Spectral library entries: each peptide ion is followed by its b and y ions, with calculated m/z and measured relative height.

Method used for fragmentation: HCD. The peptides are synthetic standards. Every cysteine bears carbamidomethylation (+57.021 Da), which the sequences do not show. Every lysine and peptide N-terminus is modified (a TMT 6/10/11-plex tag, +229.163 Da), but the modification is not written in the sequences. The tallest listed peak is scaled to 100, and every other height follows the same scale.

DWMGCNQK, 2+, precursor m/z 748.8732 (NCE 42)
345.197	100	b1
376.276	25	y1
504.334	9	y2
531.276	37	b2
618.377	9	y3
662.317	16	b3
719.338	10	b4
778.408	6	y4
835.429	15	y5
879.369	5	b5
966.470	7	y6
993.412	7	b6
1152.549	6	y7

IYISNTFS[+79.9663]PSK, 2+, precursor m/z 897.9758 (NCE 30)
343.254	43	b1
376.276	34	y1
463.308	3	y2
506.318	35	b2
560.361	100	y3
619.402	27	b3
706.434	9	b4
727.359	4	y4
820.477	11	b5
921.524	13	b6
1068.593	5	b7
1176.550	4	y8
1452.697	3	y10

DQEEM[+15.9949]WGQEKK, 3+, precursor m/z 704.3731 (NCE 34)
345.197	100	b1
367.270	97	y2²⁺
376.276	65	y1
431.792	36	y3²⁺
473.256	31	b2
495.821	19	y4²⁺
524.332	78	y5²⁺
602.298	55	b3
617.371	65	y6²⁺
690.889	29	y7²⁺
731.341	73	b4
733.534	21	y2
755.410	12	y8²⁺
819.932	9	y9²⁺
862.576	18	y3
868.422	17	b10²⁺
878.376	25	b5
883.961	30	y10²⁺
1047.656	22	y5

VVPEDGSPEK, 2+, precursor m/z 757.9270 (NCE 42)
329.239	100	b1
376.276	25	y1
428.307	39	b2
505.318	2	y2
602.371	27	y3
654.402	1	b4
689.403	3	y4
746.425	14	y5
769.429	5	b5
861.452	4	y6
913.483	1	b7
990.494	1	y7
1087.547	8	y8
1186.615	1	y9